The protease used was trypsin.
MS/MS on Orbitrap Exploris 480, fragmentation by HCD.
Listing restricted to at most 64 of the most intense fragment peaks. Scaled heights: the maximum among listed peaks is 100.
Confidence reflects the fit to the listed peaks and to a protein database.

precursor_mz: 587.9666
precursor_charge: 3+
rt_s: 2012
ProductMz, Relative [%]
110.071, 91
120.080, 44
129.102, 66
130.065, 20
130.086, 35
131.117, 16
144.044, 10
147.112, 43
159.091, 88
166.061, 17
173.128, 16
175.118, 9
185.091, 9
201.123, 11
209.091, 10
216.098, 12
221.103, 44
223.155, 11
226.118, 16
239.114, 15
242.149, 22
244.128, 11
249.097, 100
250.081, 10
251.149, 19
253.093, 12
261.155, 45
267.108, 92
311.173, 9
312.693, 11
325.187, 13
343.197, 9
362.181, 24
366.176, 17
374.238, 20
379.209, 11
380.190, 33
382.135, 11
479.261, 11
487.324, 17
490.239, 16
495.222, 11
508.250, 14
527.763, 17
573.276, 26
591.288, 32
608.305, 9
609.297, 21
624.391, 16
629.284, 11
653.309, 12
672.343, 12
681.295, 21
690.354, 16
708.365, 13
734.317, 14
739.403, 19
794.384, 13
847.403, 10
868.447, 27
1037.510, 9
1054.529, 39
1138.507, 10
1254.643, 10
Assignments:
- y1, 147.112
- y2, 261.155
- y3, 374.238
- y4, 487.324
- y5 2+, 312.693
- y6, 739.403
- y7, 868.447
- y8, 1054.529
- y8 2+, 527.763
- y10, 1254.643
- b2, 267.108
- b3, 380.190
- b4, 508.250
- b5, 609.297
- b6, 708.365
- b9, 1138.507
- y1-H2O, 129.102
- y1-NH3, 130.086
- y2-NH3, 244.128
- y8-NH3, 1037.510
- b2-H2O, 249.097
- b3-H2O, 362.181
- b4-H2O, 490.239
- b5-H2O, 591.288
- b6-H2O, 690.354
- b10-H2O 2+, 629.284
- a2, 239.114
- TV-CO internal, 173.128
- TV internal, 201.123
- HL-CO internal, 223.155
- LQ internal, 242.149
- HL internal, 251.149
- DH internal, 253.093
- LQT-H2O internal, 325.187
- LQT internal, 343.197
- DHL internal, 366.176
- HLQ internal, 379.209
- EDH internal, 382.135
- DHLI internal, 479.261
- imm H, 110.071
- imm W, 159.091
Likeliest peptide: EHLQTVWEDHLINK
Confidence: 99%
Modifications: none | Molecular formula: C79H120N22O24 | Theoretical neutral mass: 1760.8846 Da | Explained intensity: 75% | Bond coverage: 12 of 13 | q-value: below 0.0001 | Precursor neutral mass: 1760.878 Da | Order not shown by the fragments: E1-H2